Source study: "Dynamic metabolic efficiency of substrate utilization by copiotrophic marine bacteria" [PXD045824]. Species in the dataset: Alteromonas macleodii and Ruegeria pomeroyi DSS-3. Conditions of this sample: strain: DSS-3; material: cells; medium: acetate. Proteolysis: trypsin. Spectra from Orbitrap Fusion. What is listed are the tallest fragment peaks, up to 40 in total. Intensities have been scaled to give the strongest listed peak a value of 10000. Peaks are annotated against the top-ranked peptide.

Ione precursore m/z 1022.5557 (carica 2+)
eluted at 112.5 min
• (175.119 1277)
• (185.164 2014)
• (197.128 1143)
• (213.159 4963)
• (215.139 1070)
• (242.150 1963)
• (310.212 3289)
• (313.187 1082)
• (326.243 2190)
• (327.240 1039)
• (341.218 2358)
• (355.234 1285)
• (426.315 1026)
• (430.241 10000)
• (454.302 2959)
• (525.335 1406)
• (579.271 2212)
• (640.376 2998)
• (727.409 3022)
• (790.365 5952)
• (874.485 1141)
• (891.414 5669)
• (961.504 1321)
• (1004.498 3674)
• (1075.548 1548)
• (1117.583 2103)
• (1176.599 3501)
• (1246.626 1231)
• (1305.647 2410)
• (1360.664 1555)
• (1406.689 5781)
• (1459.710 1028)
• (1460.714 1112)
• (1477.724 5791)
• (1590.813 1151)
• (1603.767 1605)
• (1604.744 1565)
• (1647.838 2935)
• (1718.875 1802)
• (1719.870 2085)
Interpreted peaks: 175.119 [y(1)] | 430.241 [y(4)] | 640.376 [y(6)] | 727.409 [y(7)] | 874.485 [y(8)] | 961.504 [y(9)] | 1075.548 [y(10)] | 1176.599 [y(11)] | 1305.647 [y(12)] | 1406.689 [y(13)] | 1477.724 [y(14)] | 1590.813 [y(15)] | 1647.838 [y(16)] | 1718.875 [y(17)] | 213.159 [b(2)] | 326.243 [b(3)] | 454.302 [b(5)] | 1459.710 [y(14)-H2O] | 185.164 [a(2)] | 242.150 [int(IAG)] | 313.187 [int(AGLA)] | 355.234 [int(LIAG)] | 1460.714 [y(14)-H2O 13C] | 1719.870 [y(17) 13C]
Sequences that fit:
  VLIAGLATETNSFSPIPTGR (confidence 99%)
Mods: none
Formula: C91H150N24O29
Calculated mass: 2043.1001 Da
Bonds covered: 15 of 19
Protein's organism: Ruegeria pomeroyi
Precursor neutral mass: 2043.097 Da
Order not fixed by the main ion series: V1-L2, P15-I16, P17-G19
Probable co-eluting peptide: LTLLDQNEIITPNPC(cam)FR [z=2] - 215.139 [b(2)] | 579.271 [y(4)] | 790.365 [y(6)] | 891.414 [y(7)] | 1004.498 [y(8)] | 1117.583 [y(9)] | 1246.626 [y(10)] | 1360.664 [y(11)]